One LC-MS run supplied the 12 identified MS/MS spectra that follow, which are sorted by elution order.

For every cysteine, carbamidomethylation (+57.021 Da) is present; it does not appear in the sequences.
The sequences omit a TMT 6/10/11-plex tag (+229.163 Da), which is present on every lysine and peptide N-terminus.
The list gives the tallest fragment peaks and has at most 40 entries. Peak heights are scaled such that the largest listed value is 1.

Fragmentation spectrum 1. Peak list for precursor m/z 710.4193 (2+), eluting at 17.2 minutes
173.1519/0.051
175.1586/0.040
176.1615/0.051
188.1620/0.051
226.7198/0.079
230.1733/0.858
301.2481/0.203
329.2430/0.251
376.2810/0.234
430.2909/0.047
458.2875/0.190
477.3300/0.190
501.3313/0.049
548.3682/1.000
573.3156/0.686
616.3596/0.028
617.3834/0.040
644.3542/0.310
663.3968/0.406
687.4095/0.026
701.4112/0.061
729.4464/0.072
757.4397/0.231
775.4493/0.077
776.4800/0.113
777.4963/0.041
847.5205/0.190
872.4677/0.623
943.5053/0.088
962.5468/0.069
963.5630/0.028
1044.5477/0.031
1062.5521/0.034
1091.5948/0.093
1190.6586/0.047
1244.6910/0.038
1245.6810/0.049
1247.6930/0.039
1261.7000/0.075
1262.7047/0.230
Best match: VEDALN[Deamidated]ATK
ID confidence: 99%
Formula: C56[13C]8H108N12[15N]2O21
Calculated monoisotopic mass: 1418.8023 Da
Matched intensity: 86%
Cleavages seen: 8 of 8
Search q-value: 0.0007
Measured neutral mass: 1418.824 Da
Order not fixed by the main ion series: none
Matched peaks: [(376.2810, "y1"), (477.3300, "y2"), (548.3682, "y3"), (663.3968, "y4"), (776.4800, "y5"), (847.5205, "y6"), (962.5468, "y7"), (1091.5948, "y8"), (329.2430, "b1"), (458.2875, "b2"), (573.3156, "b3"), (644.3542, "b4"), (757.4397, "b5"), (872.4677, "b6"), (943.5053, "b7"), (1044.5477, "b8"), (301.2481, "a1"), (430.2909, "a2"), (616.3596, "a4"), (729.4464, "a5"), (701.4112, "prec-18(2+)"), (230.1733, "cleaved tag"), (777.4963, "y5 M+1"), (963.5630, "y7 M+1")]

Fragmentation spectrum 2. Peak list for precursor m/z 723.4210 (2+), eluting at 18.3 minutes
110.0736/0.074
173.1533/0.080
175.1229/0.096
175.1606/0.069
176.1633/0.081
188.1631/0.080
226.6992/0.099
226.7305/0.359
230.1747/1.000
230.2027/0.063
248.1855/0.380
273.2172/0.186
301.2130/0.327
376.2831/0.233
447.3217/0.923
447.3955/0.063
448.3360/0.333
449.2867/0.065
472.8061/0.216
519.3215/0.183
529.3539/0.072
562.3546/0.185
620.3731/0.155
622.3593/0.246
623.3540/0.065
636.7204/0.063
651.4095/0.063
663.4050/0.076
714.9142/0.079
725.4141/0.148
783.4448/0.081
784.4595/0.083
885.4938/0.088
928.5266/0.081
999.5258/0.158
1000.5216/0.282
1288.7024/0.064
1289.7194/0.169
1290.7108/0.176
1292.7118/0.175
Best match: AFATYTN[Deamidated]AK
ID confidence: 99%
Formula: C61[13C]8H106N12[15N]2O19
Calculated monoisotopic mass: 1444.7968 Da
Matched intensity: 48%
Cleavages seen: 7 of 8
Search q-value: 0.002
Measured neutral mass: 1444.827 Da
Order not fixed by the main ion series: F2-A3
Matched peaks: [(376.2831, "y1"), (447.3217, "y2"), (562.3546, "y3"), (663.4050, "y4"), (301.2130, "b1"), (519.3215, "b3"), (620.3731, "b4"), (783.4448, "b5"), (999.5258, "b7"), (273.2172, "a1"), (714.9142, "prec-17(2+)"), (230.1747, "cleaved tag")]

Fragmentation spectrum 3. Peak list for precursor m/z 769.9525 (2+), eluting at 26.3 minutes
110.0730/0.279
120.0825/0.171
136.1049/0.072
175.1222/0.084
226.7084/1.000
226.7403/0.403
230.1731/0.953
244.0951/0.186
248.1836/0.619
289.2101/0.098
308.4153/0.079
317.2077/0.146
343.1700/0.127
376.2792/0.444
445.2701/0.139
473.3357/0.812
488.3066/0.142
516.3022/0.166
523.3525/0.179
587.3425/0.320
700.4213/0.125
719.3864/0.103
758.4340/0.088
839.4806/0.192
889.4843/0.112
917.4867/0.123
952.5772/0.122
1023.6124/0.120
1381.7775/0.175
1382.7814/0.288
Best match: SQAALGCVFK
ID confidence: 99%
Formula: C63[13C]8H117N15[15N]2O18S
Calculated monoisotopic mass: 1537.8692 Da
Matched intensity: 45%
Cleavages seen: 8 of 9
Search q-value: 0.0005
Measured neutral mass: 1537.890 Da
Specificity: one end was not made by the enzyme
Order not fixed by the main ion series: G6-C7
Matched peaks: [(376.2792, "y1"), (523.3525, "y2"), (839.4806, "y5"), (952.5772, "y6"), (1023.6124, "y7"), (317.2077, "b1"), (445.2701, "b2"), (516.3022, "b3"), (587.3425, "b4"), (700.4213, "b5"), (917.4867, "b7"), (289.2101, "a1"), (488.3066, "a3"), (889.4843, "a7"), (120.0825, "imm. F"), (230.1731, "cleaved tag")]

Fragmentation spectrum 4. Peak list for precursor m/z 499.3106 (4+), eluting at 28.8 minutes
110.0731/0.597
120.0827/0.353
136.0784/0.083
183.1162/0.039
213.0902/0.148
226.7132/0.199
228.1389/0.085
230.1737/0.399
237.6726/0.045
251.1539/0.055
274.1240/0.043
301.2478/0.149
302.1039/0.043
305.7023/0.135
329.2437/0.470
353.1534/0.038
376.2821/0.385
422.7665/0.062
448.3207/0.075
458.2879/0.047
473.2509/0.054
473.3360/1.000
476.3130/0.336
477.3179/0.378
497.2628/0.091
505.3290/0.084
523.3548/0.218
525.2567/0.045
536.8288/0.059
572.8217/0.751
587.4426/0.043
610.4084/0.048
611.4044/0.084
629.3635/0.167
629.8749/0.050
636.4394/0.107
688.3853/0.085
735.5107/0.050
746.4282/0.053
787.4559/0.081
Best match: KPCANDIVIFK picked at isotope +2
ID confidence: 99%
Formula: C83[13C]12H157N18[15N]3O22S
Calculated monoisotopic mass: 1991.1846 Da
Matched intensity: 36%
Cleavages seen: 8 of 10
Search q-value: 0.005
Measured neutral mass: 1993.213 Da (M+2 peak)
Order not fixed by the main ion series: P2-C3, N5-D6
Matched peaks: [(376.2821, "y1"), (523.3548, "y2"), (636.4394, "y3"), (735.5107, "y4"), (587.4426, "b1"), (422.7665, "b3(2+)"), (458.2879, "b4(2+)"), (572.8217, "b6(2+)"), (629.3635, "b7(2+)"), (120.0827, "imm. F"), (230.1737, "cleaved tag"), (629.8749, "b7(2+) M+1")]

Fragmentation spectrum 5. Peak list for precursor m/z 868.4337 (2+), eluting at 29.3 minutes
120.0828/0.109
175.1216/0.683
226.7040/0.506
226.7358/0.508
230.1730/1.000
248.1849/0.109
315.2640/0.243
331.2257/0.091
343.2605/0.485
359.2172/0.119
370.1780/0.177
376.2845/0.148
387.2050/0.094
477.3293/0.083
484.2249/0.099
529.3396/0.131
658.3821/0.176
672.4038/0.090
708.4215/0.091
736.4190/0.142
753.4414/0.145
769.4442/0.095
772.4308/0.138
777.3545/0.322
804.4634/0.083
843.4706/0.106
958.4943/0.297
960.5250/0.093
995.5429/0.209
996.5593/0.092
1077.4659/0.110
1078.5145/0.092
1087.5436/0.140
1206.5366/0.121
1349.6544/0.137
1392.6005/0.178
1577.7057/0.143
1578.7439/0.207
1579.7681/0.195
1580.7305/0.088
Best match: LWENADEFNPDR picked at isotope +1
ID confidence: 99%
Formula: C74[13C]4H112N19[15N]O25
Calculated monoisotopic mass: 1733.8212 Da
Matched intensity: 57%
Cleavages seen: 9 of 11
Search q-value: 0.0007
Measured neutral mass: 1734.853 Da (M+1 peak)
Order not fixed by the main ion series: F8-N9, P10-D11
Matched peaks: [(175.1216, "y1"), (387.2050, "y3"), (777.3545, "y6"), (1077.4659, "y9"), (1206.5366, "y10"), (1392.6005, "y11"), (343.2605, "b1"), (529.3396, "b2"), (658.3821, "b3"), (772.4308, "b4"), (843.4706, "b5"), (958.4943, "b6"), (1087.5436, "b7"), (370.1780, "y3-17"), (484.2249, "y4-17"), (315.2640, "a1"), (120.0828, "imm. F"), (230.1730, "cleaved tag")]

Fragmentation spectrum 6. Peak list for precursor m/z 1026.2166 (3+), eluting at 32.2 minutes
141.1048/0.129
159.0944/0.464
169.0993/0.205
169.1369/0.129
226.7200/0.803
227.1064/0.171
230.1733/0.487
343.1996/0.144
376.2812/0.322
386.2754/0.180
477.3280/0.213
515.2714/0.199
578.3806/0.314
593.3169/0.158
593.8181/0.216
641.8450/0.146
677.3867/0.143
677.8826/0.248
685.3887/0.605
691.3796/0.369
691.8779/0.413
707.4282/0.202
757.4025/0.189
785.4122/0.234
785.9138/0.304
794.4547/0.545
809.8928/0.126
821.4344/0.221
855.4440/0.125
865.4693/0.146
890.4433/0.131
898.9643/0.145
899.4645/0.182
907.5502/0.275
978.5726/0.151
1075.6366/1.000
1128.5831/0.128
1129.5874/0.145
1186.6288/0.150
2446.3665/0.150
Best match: RPSN[Deamidated]GASEVGPVMGASSWPALSETTK picked at isotope +1
ID confidence: 90%
Formula: C127[13C]8H217N33[15N]2O44S
Calculated monoisotopic mass: 3074.5748 Da
Matched intensity: 75%
Cleavages seen: 16 of 25
Measured neutral mass: 3075.628 Da (M+1 peak)
Order not fixed by the main ion series: P2-N4, G5-E8, M13-G14, A15-W18
Matched peaks: [(376.2812, "y1"), (477.3280, "y2"), (578.3806, "y3"), (707.4282, "y4"), (794.4547, "y5"), (907.5502, "y6"), (978.5726, "y7"), (1075.6366, "y8"), (386.2754, "b1"), (685.3887, "b4"), (343.1996, "b4(2+)"), (515.2714, "b8(2+)"), (1128.5831, "b9"), (593.3169, "b10(2+)"), (641.8450, "b11(2+)"), (691.3796, "b12(2+)"), (785.4122, "b14(2+)"), (855.4440, "b16-18(2+)"), (898.9643, "b17-18(2+)"), (899.4645, "b17-17(2+)"), (141.1048, "internal-PA-28"), (169.0993, "internal-PA"), (159.0944, "imm. W"), (230.1733, "cleaved tag"), (593.8181, "b10(2+) M+1"), (691.8779, "b12(2+) M+1"), (785.9138, "b14(2+) M+1"), (1129.5874, "b9 M+1")]

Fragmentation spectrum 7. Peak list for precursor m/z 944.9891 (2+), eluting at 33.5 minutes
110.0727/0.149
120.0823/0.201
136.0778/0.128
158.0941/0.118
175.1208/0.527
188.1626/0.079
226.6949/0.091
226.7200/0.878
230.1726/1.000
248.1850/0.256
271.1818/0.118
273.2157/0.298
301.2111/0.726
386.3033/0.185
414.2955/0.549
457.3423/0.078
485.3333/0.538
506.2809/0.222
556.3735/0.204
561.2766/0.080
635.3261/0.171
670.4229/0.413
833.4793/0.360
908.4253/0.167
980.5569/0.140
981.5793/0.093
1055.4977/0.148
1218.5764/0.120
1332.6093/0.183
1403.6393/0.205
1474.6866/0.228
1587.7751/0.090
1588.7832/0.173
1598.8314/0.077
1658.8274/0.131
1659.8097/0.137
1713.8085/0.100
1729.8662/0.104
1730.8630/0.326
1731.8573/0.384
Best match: ALAANYFGSEESMLR picked at isotope +1
ID confidence: 99%
Formula: C80[13C]4H131N20[15N]O26S
Calculated monoisotopic mass: 1886.9399 Da
Matched intensity: 72%
Cleavages seen: 10 of 14
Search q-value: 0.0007
Measured neutral mass: 1887.964 Da (M+1 peak)
Order not fixed by the main ion series: G8-E10, S12-L14
Matched peaks: [(175.1208, "y1"), (506.2809, "y4"), (635.3261, "y5"), (908.4253, "y8"), (1055.4977, "y9"), (1218.5764, "y10"), (1332.6093, "y11"), (1403.6393, "y12"), (1474.6866, "y13"), (1587.7751, "y14"), (301.2111, "b1"), (414.2955, "b2"), (485.3333, "b3"), (556.3735, "b4"), (670.4229, "b5"), (833.4793, "b6"), (980.5569, "b7"), (158.0941, "y1-17"), (271.1818, "y2-17"), (273.2157, "a1"), (386.3033, "a2"), (457.3423, "a3"), (120.0823, "imm. F"), (136.0778, "imm. Y"), (230.1726, "cleaved tag"), (1588.7832, "y14 M+1")]

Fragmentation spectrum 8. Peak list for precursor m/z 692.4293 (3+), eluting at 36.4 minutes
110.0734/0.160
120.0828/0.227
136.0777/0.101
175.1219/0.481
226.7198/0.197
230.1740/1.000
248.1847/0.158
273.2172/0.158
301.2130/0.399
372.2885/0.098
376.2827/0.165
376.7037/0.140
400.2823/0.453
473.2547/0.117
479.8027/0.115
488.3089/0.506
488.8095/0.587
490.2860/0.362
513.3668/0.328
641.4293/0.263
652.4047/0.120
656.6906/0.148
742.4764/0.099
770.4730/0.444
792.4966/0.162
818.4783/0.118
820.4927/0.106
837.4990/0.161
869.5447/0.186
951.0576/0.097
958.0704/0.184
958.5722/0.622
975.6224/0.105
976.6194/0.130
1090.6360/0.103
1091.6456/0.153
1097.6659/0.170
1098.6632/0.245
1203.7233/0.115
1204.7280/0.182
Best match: AVLQEVLDQKPAFR picked at isotope +3
ID confidence: 98%
Formula: C89[13C]8H160N22[15N]2O25
Calculated monoisotopic mass: 2071.2196 Da
Matched intensity: 69%
Cleavages seen: 10 of 13
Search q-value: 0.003
Measured neutral mass: 2074.266 Da (M+3 peak)
Order not fixed by the main ion series: Q9-K10, P11-F13
Matched peaks: [(175.1219, "y1"), (490.2860, "y4"), (488.3089, "y6(2+)"), (1090.6360, "y7"), (1203.7233, "y8"), (301.2130, "b1"), (400.2823, "b2"), (513.3668, "b3"), (641.4293, "b4"), (770.4730, "b5"), (869.5447, "b6"), (1097.6659, "b8"), (473.2547, "y4-17"), (273.2172, "a1"), (372.2885, "a2"), (742.4764, "a5"), (120.0828, "imm. F"), (230.1740, "cleaved tag"), (488.8095, "y6(2+) M+1"), (1091.6456, "y7 M+1"), (1098.6632, "b8 M+1"), (1204.7280, "y8 M+1")]

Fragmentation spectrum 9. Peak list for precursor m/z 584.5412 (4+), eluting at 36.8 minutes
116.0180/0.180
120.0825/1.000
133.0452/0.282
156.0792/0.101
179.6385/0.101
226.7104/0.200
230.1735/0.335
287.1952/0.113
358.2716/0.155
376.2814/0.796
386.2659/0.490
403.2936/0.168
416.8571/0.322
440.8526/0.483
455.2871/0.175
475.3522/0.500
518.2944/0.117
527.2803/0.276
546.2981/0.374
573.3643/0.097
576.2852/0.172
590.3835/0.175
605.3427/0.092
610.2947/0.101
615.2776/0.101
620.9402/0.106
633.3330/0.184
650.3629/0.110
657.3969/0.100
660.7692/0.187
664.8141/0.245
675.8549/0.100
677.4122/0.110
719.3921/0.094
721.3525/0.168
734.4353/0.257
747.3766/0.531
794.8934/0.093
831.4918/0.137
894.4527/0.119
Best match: GVCSNFLCDLAPGSDVK and a calcium ion in place of two protons (+37.947 Da), position not fixed by the fragments
ID confidence: 90%
Measured neutral mass: 2334.136 Da
Matched peaks: [(376.2814, "y1"), (475.3522, "y2"), (590.3835, "y3"), (677.4122, "y4"), (734.4353, "y5"), (831.4918, "y6"), (664.8141, "y10(2+)"), (721.3525, "y11(2+)"), (794.8934, "y12(2+)"), (287.1952, "b1"), (386.2659, "b2"), (546.2981, "b3"), (633.3330, "b4"), (747.3766, "b5"), (894.4527, "b6"), (576.2852, "y9-17(2+)"), (358.2716, "a2"), (605.3427, "a4"), (719.3921, "a5"), (120.0825, "imm. F"), (133.0452, "imm. C(cam)"), (230.1735, "cleaved tag")]

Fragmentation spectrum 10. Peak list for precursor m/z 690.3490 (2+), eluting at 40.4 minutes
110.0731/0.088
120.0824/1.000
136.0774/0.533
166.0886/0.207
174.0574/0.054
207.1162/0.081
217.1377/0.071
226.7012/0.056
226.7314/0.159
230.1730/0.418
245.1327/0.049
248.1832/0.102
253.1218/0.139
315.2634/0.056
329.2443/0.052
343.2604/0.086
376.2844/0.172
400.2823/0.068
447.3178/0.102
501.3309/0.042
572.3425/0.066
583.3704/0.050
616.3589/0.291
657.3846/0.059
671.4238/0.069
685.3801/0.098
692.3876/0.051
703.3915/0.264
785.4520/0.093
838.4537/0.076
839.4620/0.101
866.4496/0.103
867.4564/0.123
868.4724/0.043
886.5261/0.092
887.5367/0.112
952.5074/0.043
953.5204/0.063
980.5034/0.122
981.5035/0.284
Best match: LGTDSYNFSF
ID confidence: 99%
Formula: C61[13C]4H91N12[15N]O20
Calculated monoisotopic mass: 1378.6608 Da
Matched intensity: 62%
Cleavages seen: 9 of 9
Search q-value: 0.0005
Measured neutral mass: 1378.683 Da
Specificity: one end was not made by the enzyme
Order not fixed by the main ion series: none
Matched peaks: [(166.0886, "y1"), (253.1218, "y2"), (343.2604, "b1"), (400.2823, "b2"), (501.3309, "b3"), (616.3589, "b4"), (703.3915, "b5"), (866.4496, "b6"), (980.5034, "b7"), (685.3801, "b5-18"), (315.2634, "a1"), (838.4537, "a6"), (952.5074, "a7"), (120.0824, "imm. F"), (136.0774, "imm. Y"), (230.1730, "cleaved tag")]

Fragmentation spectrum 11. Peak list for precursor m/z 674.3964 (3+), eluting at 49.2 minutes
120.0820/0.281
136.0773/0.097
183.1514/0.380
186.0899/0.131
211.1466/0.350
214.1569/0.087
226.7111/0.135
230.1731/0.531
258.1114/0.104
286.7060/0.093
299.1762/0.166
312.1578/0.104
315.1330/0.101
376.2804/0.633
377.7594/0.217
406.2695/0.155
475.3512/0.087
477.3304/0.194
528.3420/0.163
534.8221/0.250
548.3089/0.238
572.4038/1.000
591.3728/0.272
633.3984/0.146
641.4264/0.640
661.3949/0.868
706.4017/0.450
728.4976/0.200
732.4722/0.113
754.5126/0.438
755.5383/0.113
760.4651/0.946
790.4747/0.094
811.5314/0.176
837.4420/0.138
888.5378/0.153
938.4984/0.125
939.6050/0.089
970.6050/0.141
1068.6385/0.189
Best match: NFGLVPLLTMN[Deamidated]NTK
ID confidence: 95%
Formula: C86[13C]8H155N19[15N]2O25S
Calculated monoisotopic mass: 2020.1433 Da
Matched intensity: 47%
Cleavages seen: 10 of 13
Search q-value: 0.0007
Measured neutral mass: 2020.167 Da
Order not fixed by the main ion series: N1-G3, P6-L7
Matched peaks: [(376.2804, "y1"), (477.3304, "y2"), (591.3728, "y3"), (706.4017, "y4"), (837.4420, "y5"), (938.4984, "y6"), (548.3089, "b3"), (661.3949, "b4"), (760.4651, "b5"), (970.6050, "b7"), (633.3984, "a4"), (732.4722, "a5"), (120.0820, "imm. F"), (230.1731, "cleaved tag")]

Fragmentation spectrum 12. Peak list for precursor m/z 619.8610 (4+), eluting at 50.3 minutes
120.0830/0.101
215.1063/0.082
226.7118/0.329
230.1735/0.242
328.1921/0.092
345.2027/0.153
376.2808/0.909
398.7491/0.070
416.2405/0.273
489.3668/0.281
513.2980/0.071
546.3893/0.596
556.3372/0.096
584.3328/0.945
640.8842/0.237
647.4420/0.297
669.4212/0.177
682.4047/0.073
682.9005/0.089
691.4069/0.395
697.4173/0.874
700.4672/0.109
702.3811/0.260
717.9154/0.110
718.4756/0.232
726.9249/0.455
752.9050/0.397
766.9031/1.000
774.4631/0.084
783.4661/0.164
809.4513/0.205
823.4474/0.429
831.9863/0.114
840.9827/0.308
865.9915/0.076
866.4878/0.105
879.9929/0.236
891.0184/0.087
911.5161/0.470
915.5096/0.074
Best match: DAPALVDLATGQEILATGIK, carrying a sodium ion in place of a proton (+21.982 Da) at an undetermined site
ID confidence: 90%
Measured neutral mass: 2475.415 Da
Matched peaks: [(376.2808, "y1"), (489.3668, "y2"), (546.3893, "y3"), (647.4420, "y4"), (718.4756, "y5"), (640.8842, "y10(2+)"), (691.4069, "y11(2+)"), (726.9249, "y12(2+)"), (783.4661, "y13(2+)"), (840.9827, "y14(2+)"), (345.2027, "b1"), (416.2405, "b2"), (513.2980, "b3"), (584.3328, "b4"), (697.4173, "b5"), (911.5161, "b7"), (700.4672, "y5-18"), (682.4047, "y11-18(2+)"), (717.9154, "y12-18(2+)"), (774.4631, "y13-18(2+)"), (556.3372, "a4"), (669.4212, "a5"), (215.1063, "internal-VD"), (328.1921, "internal-LVD"), (230.1735, "cleaved tag"), (682.9005, "y11-18(2+) M+1")]

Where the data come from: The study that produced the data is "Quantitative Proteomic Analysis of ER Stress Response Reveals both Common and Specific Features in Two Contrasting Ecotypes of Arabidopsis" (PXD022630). Source organism: Arabidopsis thaliana. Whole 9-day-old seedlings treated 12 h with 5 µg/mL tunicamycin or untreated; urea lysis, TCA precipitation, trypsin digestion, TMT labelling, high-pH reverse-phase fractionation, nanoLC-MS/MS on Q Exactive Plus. Conditions of this sample: material: whole seedlings. Proteolysis: trypsin. Fragmentation by HCD.